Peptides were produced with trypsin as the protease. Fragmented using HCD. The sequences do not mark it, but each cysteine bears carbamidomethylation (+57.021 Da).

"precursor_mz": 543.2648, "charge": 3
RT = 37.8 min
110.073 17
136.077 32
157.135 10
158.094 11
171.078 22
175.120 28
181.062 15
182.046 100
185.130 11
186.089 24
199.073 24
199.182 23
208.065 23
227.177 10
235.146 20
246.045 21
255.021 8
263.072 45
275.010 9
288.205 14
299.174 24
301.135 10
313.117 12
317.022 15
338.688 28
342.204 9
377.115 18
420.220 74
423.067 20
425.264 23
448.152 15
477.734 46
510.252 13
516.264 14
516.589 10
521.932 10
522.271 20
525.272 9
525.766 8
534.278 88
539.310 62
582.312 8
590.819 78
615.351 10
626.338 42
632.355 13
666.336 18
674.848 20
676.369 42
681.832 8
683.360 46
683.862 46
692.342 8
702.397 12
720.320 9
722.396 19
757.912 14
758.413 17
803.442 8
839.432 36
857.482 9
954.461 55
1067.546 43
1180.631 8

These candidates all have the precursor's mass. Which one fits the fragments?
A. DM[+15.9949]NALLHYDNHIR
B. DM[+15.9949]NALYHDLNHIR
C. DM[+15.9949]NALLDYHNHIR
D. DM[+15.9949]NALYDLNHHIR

Candidate C, DM[+15.9949]NALLDYHNHIR. Totals of matched b and y ions: 15 for A, 13 for B, 19 for C and 14 for D.

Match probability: 99%
Marked peaks:
mz,ion
110.07,immonium H
136.08,immonium Y
157.14,int AL-CO
158.09,y1-NH3
175.12,y1
185.13,int AL
186.09,int NA
199.07,b2-CH4SO
199.18,int LL-CO
227.18,int LL
263.07,b2
288.21,y2
299.17,int NAL
301.14,int YH
313.12,b3-CH4SO
338.69,y5^2
342.20,int LLD
377.12,b3
420.22,y6^2
425.26,y3
448.15,b4
477.73,y7^2
521.93,p-CH4SO^3
525.27,y8-H2O^2
525.77,y8-NH3^2
534.28,y8^2
539.31,y4
582.31,y9-NH3^2
590.82,y9^2
626.34,y10^2
674.85,y11-NH3^2
676.37,y5
683.36,y11^2
683.86,y11^2+i
839.43,y6
954.46,y7
1067.55,y8
1180.63,y9